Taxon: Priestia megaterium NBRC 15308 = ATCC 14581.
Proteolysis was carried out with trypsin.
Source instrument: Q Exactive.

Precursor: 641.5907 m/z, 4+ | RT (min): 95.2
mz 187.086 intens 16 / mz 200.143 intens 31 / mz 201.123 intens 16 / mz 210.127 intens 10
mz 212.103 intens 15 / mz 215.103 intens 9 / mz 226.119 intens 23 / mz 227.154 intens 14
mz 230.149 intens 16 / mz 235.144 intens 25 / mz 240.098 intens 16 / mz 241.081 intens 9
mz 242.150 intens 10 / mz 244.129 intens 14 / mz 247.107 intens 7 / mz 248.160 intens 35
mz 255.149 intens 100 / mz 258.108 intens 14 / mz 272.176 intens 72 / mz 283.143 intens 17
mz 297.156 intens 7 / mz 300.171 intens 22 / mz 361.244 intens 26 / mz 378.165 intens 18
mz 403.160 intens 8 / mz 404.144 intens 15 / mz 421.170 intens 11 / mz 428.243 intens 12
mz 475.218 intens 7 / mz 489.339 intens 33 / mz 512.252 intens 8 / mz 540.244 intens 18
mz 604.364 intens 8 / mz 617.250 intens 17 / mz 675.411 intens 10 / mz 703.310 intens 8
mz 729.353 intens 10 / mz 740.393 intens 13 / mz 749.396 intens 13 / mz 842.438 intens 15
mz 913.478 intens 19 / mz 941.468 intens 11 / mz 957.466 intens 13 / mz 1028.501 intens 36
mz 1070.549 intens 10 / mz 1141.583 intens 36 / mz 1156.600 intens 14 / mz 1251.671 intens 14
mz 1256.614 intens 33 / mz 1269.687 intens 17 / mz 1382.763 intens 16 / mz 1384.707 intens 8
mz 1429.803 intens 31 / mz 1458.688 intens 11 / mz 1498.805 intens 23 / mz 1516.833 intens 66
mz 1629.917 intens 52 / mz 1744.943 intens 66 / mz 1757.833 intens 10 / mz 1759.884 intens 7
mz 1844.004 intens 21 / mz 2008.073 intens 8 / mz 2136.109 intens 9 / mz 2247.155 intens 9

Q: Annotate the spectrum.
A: 248.160 is y_2 +TK; 361.244 is y_3 +I; 489.339 is y_4 +K; 604.364 is y_5 +D; 1429.803 is y_13; 1516.833 is y_14 +S; 1629.917 is y_15 +L; 1744.943 is y_16 +D; 1844.004 is y_17 +V; 2136.109 is y_19 +EY; 300.171 is b_2 +WL; 230.149 is y_2-H2O; 2247.155 is y_20-NH3; 540.244 is b_4-NH3; 703.310 is b_5-NH3; 1757.833 is b_15-H2O; 272.176 is a_2; 201.123 is int LS; 215.103 is int VD; 240.098 is int QE-H2O; 242.150 is int LQ; 244.129 is int DK; 258.108 is int QE; 378.165 is int YVD; 403.160 is int QEY-H2O; 421.170 is int QEY

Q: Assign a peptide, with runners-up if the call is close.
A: WLQEYVDLSGVRAEELADKITK
Estimated confidence: firm
Competing matches: none